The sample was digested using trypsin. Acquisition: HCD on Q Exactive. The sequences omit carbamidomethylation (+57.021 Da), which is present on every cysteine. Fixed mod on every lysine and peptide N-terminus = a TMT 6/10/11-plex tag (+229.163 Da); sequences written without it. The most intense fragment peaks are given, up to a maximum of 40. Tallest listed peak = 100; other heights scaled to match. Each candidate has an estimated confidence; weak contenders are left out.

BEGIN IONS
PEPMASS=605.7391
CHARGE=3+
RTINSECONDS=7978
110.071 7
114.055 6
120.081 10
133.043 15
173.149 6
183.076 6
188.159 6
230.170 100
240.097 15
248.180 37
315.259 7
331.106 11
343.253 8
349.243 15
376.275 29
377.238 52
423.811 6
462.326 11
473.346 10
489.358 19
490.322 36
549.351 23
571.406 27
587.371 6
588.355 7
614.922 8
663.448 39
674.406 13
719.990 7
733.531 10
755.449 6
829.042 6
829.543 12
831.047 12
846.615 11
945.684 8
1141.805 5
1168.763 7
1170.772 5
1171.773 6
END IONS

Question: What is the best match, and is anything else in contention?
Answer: FLPSPVVIKK, probability 99%

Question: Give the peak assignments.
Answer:
immonium F 120.08
tag ion 230.17
a1 349.24
y1 376.28
b1 377.24
y3²⁺ 423.81
a2 462.33
y4²⁺ 473.35
b2 490.32
y6²⁺ 571.41
b3 587.37
y7²⁺ 614.92
y8²⁺ 663.45
b4 674.41
y9²⁺ 719.99
y2 733.53
y3 846.62
y4 945.68
y6 1141.81

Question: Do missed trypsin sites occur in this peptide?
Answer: 1 skipped, after K9.

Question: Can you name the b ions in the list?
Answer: b1, b2, b3 and b4.

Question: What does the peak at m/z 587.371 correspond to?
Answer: What appears at m/z 587.371 is b3, namely the first 3 residues (FLP), charge 1+.